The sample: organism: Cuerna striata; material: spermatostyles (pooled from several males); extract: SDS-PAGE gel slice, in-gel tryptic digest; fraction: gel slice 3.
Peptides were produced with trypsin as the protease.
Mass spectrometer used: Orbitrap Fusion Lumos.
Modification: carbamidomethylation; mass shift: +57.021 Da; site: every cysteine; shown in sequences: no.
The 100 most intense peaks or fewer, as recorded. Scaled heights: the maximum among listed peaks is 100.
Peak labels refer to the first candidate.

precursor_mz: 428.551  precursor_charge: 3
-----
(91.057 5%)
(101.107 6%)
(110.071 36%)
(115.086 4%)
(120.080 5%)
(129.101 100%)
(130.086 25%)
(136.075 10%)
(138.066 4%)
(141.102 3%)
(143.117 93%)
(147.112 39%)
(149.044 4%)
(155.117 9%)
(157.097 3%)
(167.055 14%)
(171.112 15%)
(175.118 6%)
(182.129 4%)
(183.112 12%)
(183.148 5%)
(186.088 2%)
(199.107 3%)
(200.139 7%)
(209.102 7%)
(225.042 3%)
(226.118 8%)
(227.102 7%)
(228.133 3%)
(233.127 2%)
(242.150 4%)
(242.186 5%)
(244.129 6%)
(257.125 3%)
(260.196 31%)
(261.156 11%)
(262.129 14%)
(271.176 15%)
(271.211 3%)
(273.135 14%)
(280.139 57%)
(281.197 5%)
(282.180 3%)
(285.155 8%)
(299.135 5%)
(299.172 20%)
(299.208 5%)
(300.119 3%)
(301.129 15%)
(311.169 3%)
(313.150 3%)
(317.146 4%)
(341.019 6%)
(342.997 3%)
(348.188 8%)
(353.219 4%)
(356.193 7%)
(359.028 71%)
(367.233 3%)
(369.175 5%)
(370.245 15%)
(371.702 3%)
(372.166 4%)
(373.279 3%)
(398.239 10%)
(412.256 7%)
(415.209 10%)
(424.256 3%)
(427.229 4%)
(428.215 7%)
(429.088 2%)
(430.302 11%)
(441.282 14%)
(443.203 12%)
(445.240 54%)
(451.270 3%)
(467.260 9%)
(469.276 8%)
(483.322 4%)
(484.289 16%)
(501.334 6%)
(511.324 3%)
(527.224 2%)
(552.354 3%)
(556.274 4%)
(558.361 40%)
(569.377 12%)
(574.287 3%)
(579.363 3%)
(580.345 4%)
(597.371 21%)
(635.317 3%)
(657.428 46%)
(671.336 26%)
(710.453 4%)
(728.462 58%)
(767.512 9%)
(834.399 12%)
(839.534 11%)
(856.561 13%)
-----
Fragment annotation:
Imm-K: 101.107
Imm-H: 110.071
y1-H2O: 129.101
y1-NH3: 130.086
Imm-Y: 136.075
a2: 143.117
y1: 147.112
b2: 171.112
b3: 242.150
y2-NH3: 244.129
y2: 261.156
int AAH: 280.139
int PSN: 299.135
y3: 348.188
int AHY: 372.166
y4-H2O: 427.229
int AAHY: 443.203
y4: 445.240
int HYPE: 527.224
y5-H2O: 556.274
y5: 574.287
y6: 671.336
y7: 834.399
Ranking:
#1 GIAAHYPEPSNK - secure, 99%
PTMs: none
Theoretical neutral mass: 1282.6306 Da
Bonds covered: 9 of 11
Neutral mass: 1282.631 Da
Probable co-eluting peptide: KAVGAGILK (2+), giving b2 200.139, y2 260.196, b3 299.208, y3 373.279, y4 430.302, b6 484.289, y6 558.361, b7 597.371, y7 657.428, b8 710.453, y8 728.462